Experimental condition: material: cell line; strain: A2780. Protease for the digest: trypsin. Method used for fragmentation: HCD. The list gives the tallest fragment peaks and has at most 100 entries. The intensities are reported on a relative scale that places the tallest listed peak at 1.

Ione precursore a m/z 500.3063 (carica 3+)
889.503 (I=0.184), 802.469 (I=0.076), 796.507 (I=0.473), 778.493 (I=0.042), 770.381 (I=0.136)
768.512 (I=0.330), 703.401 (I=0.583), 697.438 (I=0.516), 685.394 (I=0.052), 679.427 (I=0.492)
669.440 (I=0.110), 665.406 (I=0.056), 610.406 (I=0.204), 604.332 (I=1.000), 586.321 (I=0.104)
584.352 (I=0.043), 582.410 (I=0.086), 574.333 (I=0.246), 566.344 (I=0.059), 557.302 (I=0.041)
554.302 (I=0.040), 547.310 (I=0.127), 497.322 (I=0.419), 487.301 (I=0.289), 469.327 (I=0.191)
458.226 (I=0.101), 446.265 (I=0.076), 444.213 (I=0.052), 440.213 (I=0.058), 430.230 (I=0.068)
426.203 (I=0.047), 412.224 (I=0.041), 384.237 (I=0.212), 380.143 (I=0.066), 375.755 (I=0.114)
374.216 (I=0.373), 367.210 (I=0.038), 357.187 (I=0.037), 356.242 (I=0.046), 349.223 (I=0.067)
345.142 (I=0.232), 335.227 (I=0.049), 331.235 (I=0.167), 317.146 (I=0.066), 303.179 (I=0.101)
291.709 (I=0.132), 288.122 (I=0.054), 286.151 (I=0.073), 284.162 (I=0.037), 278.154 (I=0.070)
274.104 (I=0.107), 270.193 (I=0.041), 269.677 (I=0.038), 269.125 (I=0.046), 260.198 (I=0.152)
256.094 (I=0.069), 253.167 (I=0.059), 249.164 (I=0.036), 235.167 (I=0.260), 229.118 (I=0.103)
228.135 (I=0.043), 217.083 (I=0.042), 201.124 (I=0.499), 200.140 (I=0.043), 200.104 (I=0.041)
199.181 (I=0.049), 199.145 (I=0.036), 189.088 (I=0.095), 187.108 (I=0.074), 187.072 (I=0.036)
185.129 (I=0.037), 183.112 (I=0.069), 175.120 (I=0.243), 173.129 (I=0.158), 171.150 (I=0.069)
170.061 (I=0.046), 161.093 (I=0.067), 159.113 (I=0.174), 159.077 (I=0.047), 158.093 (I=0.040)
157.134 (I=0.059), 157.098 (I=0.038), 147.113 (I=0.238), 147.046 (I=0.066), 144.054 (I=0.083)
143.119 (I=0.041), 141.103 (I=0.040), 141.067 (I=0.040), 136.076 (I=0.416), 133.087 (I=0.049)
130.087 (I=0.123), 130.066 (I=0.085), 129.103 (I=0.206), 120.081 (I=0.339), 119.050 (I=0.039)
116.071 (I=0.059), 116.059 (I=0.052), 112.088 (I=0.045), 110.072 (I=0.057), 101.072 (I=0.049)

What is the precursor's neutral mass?
The neutral mass is 1497.897 Da, from (m/z − 1.00728) × 3.

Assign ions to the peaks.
{"112.088": "imm(R-NH3)", "129.103": "y1-H2O", "130.087": "y1-NH3", "141.067": "internal-GT-H2O", "147.113": "y1", "157.098": "internal-VG", "157.134": "internal-AL-CO", "159.077": "internal-GT", "159.113": "internal-SV-CO", "171.150": "internal-VV-CO", "173.129": "internal-LS-CO", "183.112": "internal-LS-H2O", "185.129": "internal-AL", "187.072": "internal-DA", "187.108": "internal-SV", "189.088": "internal-TD-CO", "199.145": "internal-VV", "200.140": "internal-NI-CO", "201.124": "internal-LS", "217.083": "internal-TD", "228.135": "internal-NI", "249.164": "b4^2", "253.167": "b2-NH3", "256.094": "internal-GTD-H2O", "260.198": "y2", "270.193": "b2", "274.104": "internal-GTD", "288.122": "internal-TDA", "331.235": "y3", "345.142": "internal-GTDA", "349.223": "b6^2", "356.242": "a3", "367.210": "b3-NH3", "384.237": "b3", "446.265": "y4", "469.327": "a4", "497.322": "b4", "547.310": "y5", "582.410": "a5", "586.321": "y6-H2O", "604.332": "y6", "610.406": "b5", "669.440": "a6", "679.427": "b6-H2O", "685.394": "y7-H2O", "697.438": "b6", "703.401": "y7", "768.512": "a7", "778.493": "b7-H2O", "796.507": "b7", "802.469": "y8", "889.503": "y9"}

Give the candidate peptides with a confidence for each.
1) LRNILSVVGTDALK | 99%

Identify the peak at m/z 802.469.
At m/z 802.469 the ion is y8, which denotes the last 8 residues (VVGTDALK), charge 1+.

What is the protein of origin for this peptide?
U4/U6 small nuclear ribonucleoprotein Prp4 (PRPF4, O43172), residues 133 to 146.